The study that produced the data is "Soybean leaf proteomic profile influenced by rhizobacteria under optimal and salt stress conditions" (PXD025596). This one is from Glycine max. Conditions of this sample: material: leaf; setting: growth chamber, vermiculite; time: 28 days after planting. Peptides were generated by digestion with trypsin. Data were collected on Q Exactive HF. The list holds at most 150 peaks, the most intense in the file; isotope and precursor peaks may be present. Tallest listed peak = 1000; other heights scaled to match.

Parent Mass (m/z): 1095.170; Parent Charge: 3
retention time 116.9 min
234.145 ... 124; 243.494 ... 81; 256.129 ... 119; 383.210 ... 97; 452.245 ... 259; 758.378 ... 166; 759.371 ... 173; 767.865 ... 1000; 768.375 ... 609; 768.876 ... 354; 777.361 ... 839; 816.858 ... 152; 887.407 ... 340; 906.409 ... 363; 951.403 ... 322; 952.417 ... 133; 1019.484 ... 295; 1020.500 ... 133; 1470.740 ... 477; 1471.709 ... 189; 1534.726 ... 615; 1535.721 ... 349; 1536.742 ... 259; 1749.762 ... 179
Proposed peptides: {"LM[Oxidation]DYGFHAPTMSWPVPGTLM[Oxidation]IEPTESESK": 0.60}
Observed mass: 3282.488 Da
Peak assignments: y2 +SK at 234.15, y7 at 777.36, y8 +E at 906.41, y9 +I at 1019.48, y14 at 1534.73, y14^2+ at 767.87, b8 at 951.40, b15 at 1749.76, b8-CH4SO at 887.41, b14-H2O^2+ at 816.86, PGT internal at 256.13, y14 iso1 at 1535.72